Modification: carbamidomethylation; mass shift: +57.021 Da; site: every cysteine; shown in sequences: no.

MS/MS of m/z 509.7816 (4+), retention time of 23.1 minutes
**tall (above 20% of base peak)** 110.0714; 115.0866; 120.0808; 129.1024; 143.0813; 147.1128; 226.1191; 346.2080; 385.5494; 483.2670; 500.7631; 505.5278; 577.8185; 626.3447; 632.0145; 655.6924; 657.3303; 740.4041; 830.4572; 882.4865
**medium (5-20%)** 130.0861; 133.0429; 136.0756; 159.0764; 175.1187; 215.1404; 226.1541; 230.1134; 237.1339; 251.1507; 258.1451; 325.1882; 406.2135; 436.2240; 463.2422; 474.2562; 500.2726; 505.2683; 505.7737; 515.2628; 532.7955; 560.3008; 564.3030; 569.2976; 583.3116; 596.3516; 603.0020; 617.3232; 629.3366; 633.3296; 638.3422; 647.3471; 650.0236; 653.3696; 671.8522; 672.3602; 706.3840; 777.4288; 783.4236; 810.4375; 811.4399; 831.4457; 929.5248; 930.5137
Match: AASPRSSPKPQVSFLHAQK [firm, 99%]
Modified residues: none
Formula: C90H146N28O26
Precursor error: +0.5 ppm
Precursor neutral mass: 2035.097 Da
Peaks accounted for: {"immonium H": 110.0714, "a2": 115.0866, "immonium F": 120.0808, "y1-H2O": 129.1024, "y1-NH3": 130.0861, "b2": 143.0813, "y1": 147.1128, "int. AS": 159.0764, "int. PQ": 226.1191, "int. PK": 226.1541, "b3": 230.1134, "int. LH": 251.1507, "y2-NH3": 258.1451, "int. PQV": 325.1882, "y3": 346.2080, "y10 3+": 385.5494, "b5": 483.2670, "parent-NH3 4+": 505.5278, "parent-NH3 4+ isotope": 505.7737, "b16 3+": 564.3030, "y10 2+": 577.8185, "y5": 596.3516, "y16 3+": 603.0020, "a7": 629.3366, "y17 3+": 632.0145, "b13-H2O 2+": 638.3422, "b13 2+": 647.3471, "int. PRSSPK": 653.3696, "y18 3+": 655.6924, "b7": 657.3303, "b15 2+": 777.4288, "y7": 830.4572, "b9": 882.4865, "y8": 929.5248}

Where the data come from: Fragmented by HCD. Sample: chemically synthesised peptides.